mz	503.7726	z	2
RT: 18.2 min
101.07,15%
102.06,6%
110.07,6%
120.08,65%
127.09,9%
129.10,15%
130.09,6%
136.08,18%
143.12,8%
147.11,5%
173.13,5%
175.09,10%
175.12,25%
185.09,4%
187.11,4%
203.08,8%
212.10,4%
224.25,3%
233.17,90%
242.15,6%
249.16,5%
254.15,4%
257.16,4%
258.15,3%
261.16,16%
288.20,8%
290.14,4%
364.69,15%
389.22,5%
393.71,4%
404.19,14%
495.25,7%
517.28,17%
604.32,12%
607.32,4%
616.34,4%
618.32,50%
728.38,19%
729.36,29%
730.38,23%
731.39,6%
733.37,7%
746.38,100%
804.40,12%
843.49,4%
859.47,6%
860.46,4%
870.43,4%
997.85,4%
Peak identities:
mz,ion
746.38,y6
233.17,a2
120.08,imm F
618.32,y5
729.36,y6-NH3
175.12,y1
728.38,y6-H2O
517.28,y4
261.16,b2
101.07,imm Q
364.69,y6-H2O(2+)
404.19,y3
242.15,IQ internal
859.47,y7
389.22,b3
290.14,y2
Best hit: FIQTLNDR
Confidence in the match: 0.99
Other candidates: nothing close
Elemental formula: C44H71N13O14; Precursor mass error: +6.3 ppm; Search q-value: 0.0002; Protein match: Dynamin family protein (C3Y92_19490, A0A4P6HRD0)

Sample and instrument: Conditions of this sample: material: cells; genotype: wild type; treatment: electron donor: methanol; dose: 20 mM; medium: sulfate basal medium with cobalt and vitamin B12; time: mid-exponential phase. Proteins were subjected to digestion with trypsin. These are HCD spectra acquired on Orbitrap Exploris 480.